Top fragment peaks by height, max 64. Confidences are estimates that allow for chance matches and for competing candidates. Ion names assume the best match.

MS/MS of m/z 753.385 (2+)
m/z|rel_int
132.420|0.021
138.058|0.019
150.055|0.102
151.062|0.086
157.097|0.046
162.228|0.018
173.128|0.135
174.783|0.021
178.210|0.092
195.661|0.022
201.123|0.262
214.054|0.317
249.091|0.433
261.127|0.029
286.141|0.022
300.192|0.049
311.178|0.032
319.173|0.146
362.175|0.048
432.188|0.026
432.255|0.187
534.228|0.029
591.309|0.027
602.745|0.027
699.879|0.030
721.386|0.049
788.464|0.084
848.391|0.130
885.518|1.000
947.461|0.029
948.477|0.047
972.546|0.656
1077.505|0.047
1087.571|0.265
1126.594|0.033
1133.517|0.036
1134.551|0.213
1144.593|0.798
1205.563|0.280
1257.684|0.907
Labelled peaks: y(9) = 885.518; y(13) = 1257.684; y(12) = 1144.593; y(10) = 972.546; b(2) = 249.091; y(11) = 1087.571; internal SL = 201.123; y(4) = 432.255; y(3) = 319.173; internal SL-CO = 173.128; y(8) = 788.464; internal SLV = 300.192; precursor-CH4SO++ = 721.386; b(3) = 362.175; y(12)-H2O = 1126.594; internal M[+15.9949]L = 261.127; b(5) = 534.228; internal LGD = 286.141
Assignment: TM[+15.9949]LGDSPGSLVIGSR [99%]
Elemental formula: C62H108N18O23S
Calculated mass: 1504.7555 Da
Share of listed intensity explained: 75%
Bond coverage: 8 of 14
Taxon: Trichoplusia ni
Measured neutral mass: 1504.755 Da
Stretches of unproven order: T1-M2, G8-V11, G13-R15

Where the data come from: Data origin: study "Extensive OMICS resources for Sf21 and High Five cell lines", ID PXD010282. Organisms in this study: Spodoptera frugiperda and Trichoplusia ni. The sample: strain: High Five; material: cells; extract: tryptic peptides, high pH reversed-phase prefractionated; method: MaxQuant Andromeda peak list, HCD FTMS. Digest: trypsin. Peaks come from MaxQuant's processed lists, in which most multiply charged fragments are given as 1+.